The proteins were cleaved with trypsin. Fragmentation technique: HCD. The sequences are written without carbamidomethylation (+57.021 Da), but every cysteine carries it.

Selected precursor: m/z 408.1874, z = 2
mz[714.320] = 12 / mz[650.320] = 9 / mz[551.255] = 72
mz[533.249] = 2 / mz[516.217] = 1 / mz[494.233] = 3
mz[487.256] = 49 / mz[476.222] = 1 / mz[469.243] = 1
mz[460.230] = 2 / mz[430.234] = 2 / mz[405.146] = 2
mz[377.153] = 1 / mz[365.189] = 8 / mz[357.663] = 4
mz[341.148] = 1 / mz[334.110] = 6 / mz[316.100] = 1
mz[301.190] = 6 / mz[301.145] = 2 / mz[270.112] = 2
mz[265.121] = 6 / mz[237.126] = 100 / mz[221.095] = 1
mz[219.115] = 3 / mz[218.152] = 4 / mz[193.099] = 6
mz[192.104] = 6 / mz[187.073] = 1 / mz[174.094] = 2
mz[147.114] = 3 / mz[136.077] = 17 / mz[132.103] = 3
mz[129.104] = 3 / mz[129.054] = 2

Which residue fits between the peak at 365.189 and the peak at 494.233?
The two peaks differ by 129.044; this matches glutamate (E), residue mass 129.043.

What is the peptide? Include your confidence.
TYGEM(ox)AK
Confidence: 99%
Next best: none

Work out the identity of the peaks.
  237.126 a2+
  551.255 y5+
  487.256 y5-CH4SO+
  136.077 immonium Y
  714.320 y6+
  650.320 y6-CH4SO+
  365.189 y3+
  301.190 y3-CH4SO+
  193.099 internal YG-CO
  334.110 internal GEM(ox)
  265.121 b2+
  357.663 y6++
  218.152 y2+
  147.114 y1+
  494.233 y4+
  129.104 y1-H2O+
  405.146 internal GEM(ox)A
  533.249 y5-H2O+
  430.234 y4-CH4SO+
  221.095 internal YG
  187.073 internal GE
  316.100 internal GEM(ox)-H2O
  476.222 y4-H2O+

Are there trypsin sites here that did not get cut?
Count: 0.

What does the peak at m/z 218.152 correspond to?
At m/z 218.152: y2+, corresponding to the last 2 residues (AK), charge 1+.